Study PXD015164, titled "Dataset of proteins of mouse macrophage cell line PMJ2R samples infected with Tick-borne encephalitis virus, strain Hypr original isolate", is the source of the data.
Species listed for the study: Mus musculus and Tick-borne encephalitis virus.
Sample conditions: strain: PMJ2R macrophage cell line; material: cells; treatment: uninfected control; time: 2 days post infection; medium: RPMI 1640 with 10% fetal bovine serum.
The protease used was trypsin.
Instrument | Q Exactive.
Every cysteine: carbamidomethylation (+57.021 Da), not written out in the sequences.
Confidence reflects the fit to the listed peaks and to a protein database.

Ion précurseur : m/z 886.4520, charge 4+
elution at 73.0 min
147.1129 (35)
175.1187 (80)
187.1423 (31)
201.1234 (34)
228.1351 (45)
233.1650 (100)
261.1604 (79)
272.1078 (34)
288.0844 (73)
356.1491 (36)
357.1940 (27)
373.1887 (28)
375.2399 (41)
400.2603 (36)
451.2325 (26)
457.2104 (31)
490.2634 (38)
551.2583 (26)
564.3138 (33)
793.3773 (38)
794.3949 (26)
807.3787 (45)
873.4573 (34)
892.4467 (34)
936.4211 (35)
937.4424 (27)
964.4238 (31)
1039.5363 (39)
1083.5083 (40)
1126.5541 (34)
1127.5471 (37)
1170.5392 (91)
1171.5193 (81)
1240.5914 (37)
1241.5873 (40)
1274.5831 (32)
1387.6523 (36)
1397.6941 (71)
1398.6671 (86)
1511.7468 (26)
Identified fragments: nothing assigned
Likeliest peptide: none found
Neutral mass: 3541.779 Da